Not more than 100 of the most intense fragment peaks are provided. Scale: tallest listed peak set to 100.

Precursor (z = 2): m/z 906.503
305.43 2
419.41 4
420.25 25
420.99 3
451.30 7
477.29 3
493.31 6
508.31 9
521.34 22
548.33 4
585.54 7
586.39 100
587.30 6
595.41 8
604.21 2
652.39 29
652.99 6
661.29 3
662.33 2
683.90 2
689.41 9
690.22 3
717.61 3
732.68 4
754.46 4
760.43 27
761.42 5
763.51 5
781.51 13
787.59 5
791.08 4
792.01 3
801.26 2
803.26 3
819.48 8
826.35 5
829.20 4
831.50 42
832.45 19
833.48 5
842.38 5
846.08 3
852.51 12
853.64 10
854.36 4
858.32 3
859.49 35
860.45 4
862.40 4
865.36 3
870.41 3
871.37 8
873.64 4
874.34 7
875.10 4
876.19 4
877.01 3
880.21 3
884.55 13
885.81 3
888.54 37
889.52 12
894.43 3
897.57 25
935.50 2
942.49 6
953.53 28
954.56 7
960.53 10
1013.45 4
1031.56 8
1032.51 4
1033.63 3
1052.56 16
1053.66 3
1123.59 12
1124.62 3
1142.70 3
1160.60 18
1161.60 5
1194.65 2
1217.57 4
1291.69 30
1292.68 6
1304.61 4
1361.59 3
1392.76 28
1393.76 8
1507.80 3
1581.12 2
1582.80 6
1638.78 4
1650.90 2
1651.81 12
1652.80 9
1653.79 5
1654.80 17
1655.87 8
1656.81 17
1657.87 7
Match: [TMTpro]-DTPAAVTAEGSGK[TMTpro], 99%
Modified residues: a TMTpro tag on the N-terminus and a TMTpro tag on K13 | Formula: C65[13C]14H132N16[15N]4O27 | Cleavages seen: 12 of 12 | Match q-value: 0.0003 | Organism: Homo sapiens | Precursor neutral mass: 1810.991 Da
Fragment annotation: 420.25 (b(1)), 451.30 (y(1)), 477.29 (y(7)++), 493.31 (a(2)), 508.31 (y(2)), 521.34 (b(2)), 595.41 (y(3)), 652.39 (y(4)), 661.29 (a(4)), 689.41 (b(4)), 690.22 (b(4) iso1), 760.43 (b(5)), 761.42 (b(5) iso1), 763.51 (y(5)-H2O), 781.51 (y(5)), 831.50 (a(6)), 852.51 (y(6)), 859.49 (b(6)), 860.45 (b(6) iso1), 897.57 (prec-H2O++), 935.50 (y(7)-H2O), 942.49 (b(7)-H2O), 953.53 (y(7)), 954.56 (y(7) iso1), 960.53 (b(7)), 1031.56 (b(8)), 1032.51 (b(8) iso1), 1052.56 (y(8)), 1053.66 (y(8) iso1), 1123.59 (y(9)), 1124.62 (y(9) iso1), 1142.70 (b(9)-H2O), 1160.60 (b(9)), 1161.60 (b(9) iso1), 1194.65 (y(10)), 1217.57 (b(10)), 1291.69 (y(11)), 1292.68 (y(11) iso1), 1304.61 (b(11)), 1361.59 (b(12)), 1392.76 (y(12)), 1393.76 (y(12) iso1)

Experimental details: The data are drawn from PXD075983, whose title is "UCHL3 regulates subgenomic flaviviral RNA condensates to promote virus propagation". The biological source of the sample is Homo sapiens. Sample conditions: strain: HEK293; material: streptavidin pulldown of cell lysate; extract: biotinylated proteins (BASU proximity labelling, streptavidin enrichment); mixed conditions: ZIKV sfRNA-BoxB or control RNA motif, Zika virus or mock infection. The digest was prepared with trypsin. How were the spectra acquired? On Q Exactive HF, using CID. Fragment masses are of low resolution, good to about 0.5 m/z.